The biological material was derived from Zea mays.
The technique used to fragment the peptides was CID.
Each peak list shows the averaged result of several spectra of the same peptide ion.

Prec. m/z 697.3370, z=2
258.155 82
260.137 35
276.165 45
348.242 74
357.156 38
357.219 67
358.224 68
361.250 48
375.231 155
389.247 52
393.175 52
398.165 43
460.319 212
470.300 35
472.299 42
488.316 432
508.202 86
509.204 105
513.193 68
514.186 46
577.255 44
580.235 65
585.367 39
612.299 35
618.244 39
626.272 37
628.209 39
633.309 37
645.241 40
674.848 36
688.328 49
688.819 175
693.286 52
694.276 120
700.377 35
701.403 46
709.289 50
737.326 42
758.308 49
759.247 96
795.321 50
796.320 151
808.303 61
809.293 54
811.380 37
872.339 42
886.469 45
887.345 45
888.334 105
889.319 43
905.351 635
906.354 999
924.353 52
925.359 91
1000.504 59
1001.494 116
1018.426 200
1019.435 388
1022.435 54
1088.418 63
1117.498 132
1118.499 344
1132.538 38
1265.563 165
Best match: KFVLPDN(+0.98)ADMDK (confidence 0.99)
Modified residues: deamidation on N7
Intensity explained: 58%
From protein: 17.5 kDa class II heat shock protein (P24631)
Fragment matches: y3 = 393.175, y4 = 508.202, y6 = 694.276, y7 = 809.293, y8 = 906.354, y9 = 1019.435, y10 = 1118.499, y11 = 1265.563, y11++ = 633.309, b2 = 276.165, b3 = 375.231, b4 = 488.316, b5 = 585.367, b6 = 700.377, b8 = 886.469, b9 = 1001.494, b10 = 1132.538, y8-H2O = 888.334, y8-NH3 = 889.319, b2-H2O = 258.155, b3-H2O = 357.219, b3-NH3 = 358.224, b4-H2O = 470.300, a4 = 460.319, p-H2O++ = 688.328, p-NH3++ = 688.819